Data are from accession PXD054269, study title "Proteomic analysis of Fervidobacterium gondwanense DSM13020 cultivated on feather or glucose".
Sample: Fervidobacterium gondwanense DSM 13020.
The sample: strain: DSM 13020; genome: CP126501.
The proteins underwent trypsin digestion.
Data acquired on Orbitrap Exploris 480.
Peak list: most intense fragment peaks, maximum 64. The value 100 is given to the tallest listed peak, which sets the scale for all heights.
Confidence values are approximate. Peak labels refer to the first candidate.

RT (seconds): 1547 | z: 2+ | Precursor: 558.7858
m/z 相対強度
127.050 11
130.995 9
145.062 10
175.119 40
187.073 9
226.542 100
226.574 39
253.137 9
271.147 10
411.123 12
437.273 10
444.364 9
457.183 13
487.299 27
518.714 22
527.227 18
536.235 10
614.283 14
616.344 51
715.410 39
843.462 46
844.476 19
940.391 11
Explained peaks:
y5 616.34
y8 843.46
y1 175.12
y6 715.41
y4 487.30
b2-H2O 127.05
b2 145.06
int EG 187.07
Peptide: GSEGAVELAQR
How sure: 0.99
Runners-up: none
Mods: none
Chemical formula: C45H77N15O18
Mass error: -0.0 ppm
Protein match: Formate--tetrahydrofolate ligase (fhs, A0A1M7TD62)
Residues: 408-418
Taxon: Fervidobacterium gondwanense
Measured neutral mass: 1115.557 Da
Residues the ladder does not order: G1-S2, G4-A5, L8-Q10